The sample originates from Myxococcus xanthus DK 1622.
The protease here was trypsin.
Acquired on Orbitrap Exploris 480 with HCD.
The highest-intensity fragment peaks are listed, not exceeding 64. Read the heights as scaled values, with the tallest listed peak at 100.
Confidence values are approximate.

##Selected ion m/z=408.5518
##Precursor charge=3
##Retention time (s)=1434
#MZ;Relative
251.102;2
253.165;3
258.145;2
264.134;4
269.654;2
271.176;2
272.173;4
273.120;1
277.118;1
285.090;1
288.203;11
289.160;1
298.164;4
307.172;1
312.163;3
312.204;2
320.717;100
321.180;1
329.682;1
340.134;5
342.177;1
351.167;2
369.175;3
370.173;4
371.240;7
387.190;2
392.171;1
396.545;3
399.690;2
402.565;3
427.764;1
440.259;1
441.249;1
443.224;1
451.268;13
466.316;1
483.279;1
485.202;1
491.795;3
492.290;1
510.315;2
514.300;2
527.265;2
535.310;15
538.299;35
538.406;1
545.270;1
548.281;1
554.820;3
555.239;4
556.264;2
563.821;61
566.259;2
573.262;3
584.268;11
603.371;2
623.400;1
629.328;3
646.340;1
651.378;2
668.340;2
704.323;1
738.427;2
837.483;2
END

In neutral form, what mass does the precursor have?
1222.634 Da, i.e. (m/z − 1.00728) × 3.

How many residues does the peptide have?
9 amino acid residues.

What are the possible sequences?
EKEWLSYIR
Certainty: confident, 99%

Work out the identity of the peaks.
b2 at 258.145, y4^2 at 269.654, y2-17 at 271.176, y2 at 288.203, b3-18 at 369.175, b3 at 387.190, y3 at 451.268, y4 at 538.299, a4 at 545.270, b4 at 573.262, y5 at 651.378, b5-18 at 668.340